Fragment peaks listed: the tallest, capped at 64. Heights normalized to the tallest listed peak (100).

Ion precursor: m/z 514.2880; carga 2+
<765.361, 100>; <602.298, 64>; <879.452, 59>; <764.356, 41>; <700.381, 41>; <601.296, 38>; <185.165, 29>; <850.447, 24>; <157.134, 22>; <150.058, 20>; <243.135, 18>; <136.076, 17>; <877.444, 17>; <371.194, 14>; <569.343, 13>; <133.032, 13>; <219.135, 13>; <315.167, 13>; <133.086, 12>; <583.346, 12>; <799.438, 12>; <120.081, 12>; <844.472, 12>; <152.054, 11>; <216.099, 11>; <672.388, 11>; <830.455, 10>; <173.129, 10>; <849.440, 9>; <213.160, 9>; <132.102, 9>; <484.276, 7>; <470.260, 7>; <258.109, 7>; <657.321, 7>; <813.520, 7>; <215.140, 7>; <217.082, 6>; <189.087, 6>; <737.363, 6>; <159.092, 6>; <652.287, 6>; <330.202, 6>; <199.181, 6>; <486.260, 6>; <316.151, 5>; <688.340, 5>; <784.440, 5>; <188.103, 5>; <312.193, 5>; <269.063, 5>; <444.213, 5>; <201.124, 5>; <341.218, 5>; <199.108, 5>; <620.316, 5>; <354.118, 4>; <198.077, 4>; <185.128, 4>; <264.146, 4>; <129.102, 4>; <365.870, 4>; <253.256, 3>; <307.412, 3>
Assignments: 132.102 y1 +L, 219.135 y2 +S, 258.109 b2 +QE, 371.194 b3 +L, 470.260 b4 +V, 583.346 b5 +L, 201.124 y2-H2O, 879.452 b8-NH3
Possible identities:
1. QELVLEPSL (prob. 75%)
Neutral mass: 1026.561 Da

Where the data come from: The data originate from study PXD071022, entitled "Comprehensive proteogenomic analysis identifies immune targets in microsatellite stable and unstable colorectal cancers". Source organism: Homo sapiens. Recorded for this sample: material: primary tumor tissue (colon); clinical group: colorectal adenocarcinoma; extract: HLA class I peptides (W6/32 immunoprecipitation). No digest: the peptides were measured without adding a protease. Acquired on Orbitrap Ascend.